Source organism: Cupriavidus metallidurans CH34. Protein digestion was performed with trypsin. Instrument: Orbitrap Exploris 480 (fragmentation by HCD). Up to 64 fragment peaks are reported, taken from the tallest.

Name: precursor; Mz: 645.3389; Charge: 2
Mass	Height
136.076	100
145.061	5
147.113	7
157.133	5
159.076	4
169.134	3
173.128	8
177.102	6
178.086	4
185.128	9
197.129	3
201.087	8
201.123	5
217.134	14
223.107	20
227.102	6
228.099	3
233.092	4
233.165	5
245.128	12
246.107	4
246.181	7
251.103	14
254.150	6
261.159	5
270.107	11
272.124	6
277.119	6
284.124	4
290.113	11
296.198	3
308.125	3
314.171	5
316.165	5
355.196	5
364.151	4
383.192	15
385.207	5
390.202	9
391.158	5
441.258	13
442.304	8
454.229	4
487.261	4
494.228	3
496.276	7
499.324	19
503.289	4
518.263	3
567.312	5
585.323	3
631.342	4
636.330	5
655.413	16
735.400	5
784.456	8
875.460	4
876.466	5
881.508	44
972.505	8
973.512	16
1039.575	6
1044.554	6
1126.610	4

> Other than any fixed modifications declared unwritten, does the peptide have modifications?
No, none.

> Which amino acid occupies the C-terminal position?
Lysine (K)

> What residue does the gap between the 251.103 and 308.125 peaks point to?
Taking the difference yields 57.022, in agreement with glycine (G), residue mass 57.021.

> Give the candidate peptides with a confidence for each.
#1 YSGTPEGVGPVVK | secure

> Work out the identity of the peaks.
147.113 y1 | 246.181 y2 | 442.304 y4 | 499.324 y5 | 655.413 y7 | 784.456 y8 | 881.508 y9 | 441.258 y9++ | 1039.575 y11 | 1126.610 y12 | 251.103 b2 | 308.125 b3 | 233.092 b2-H2O | 290.113 b3-H2O | 391.158 b4-H2O | 223.107 a2 | 636.330 precursor-H2O++ | 145.061 SG internal | 159.076 GT internal | 169.134 PV-CO internal | 197.129 PV internal | 227.102 PE internal | 228.099 SGT-H2O internal | 246.107 SGT internal | 254.150 VGP internal | 284.124 PEG internal | 296.198 PVV internal | 383.192 PEGV internal | 136.076 immonium Y

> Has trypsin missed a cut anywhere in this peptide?
Missed sites: 0.

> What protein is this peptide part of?
Probable 2-keto-4-pentenoate hydratase / 2-oxohepta-3-ene-1,7-dioic acid hydratase (Catechol pathway) oxidoreductase protein (Rmet_0279, Q1LRR1), residues 235 to 247.